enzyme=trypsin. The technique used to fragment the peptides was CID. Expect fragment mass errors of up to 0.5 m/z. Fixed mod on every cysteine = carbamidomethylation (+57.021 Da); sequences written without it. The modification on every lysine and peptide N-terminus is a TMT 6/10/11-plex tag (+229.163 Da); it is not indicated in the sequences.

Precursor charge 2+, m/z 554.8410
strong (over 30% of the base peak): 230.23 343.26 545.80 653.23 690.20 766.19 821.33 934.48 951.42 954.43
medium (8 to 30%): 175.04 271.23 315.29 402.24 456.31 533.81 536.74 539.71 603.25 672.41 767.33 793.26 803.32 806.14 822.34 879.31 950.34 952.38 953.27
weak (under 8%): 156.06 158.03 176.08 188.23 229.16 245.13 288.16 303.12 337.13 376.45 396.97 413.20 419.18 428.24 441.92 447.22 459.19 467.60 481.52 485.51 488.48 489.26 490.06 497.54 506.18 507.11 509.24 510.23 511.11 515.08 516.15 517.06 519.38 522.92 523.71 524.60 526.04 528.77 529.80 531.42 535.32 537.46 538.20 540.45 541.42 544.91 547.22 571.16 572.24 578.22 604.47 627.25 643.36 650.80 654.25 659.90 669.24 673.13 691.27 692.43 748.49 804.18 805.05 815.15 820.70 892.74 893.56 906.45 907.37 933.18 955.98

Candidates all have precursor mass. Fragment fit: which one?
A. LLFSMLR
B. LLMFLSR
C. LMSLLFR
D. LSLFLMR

A
Ion matches (b and y): 12 for A, 6 for B, 4 for C and 7 for D.

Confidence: near certain
Fragment annotation:
158.03,y1-NH3
175.04,y1
288.16,y2
315.29,a1
343.26,b1
402.24,y3-NH3
419.18,y3
428.24,a2
456.31,b2
506.18,y4
507.11,y4 iso1
545.80,parent-H2O(2+)
603.25,b3
653.23,y5
654.25,y5 iso1
672.41,b4-H2O
690.20,b4
691.27,b4 iso1
766.19,y6
767.33,y6 iso1
803.32,b5-H2O
804.18,b5-H2O iso1
821.33,b5
822.34,b5 iso1
934.48,b6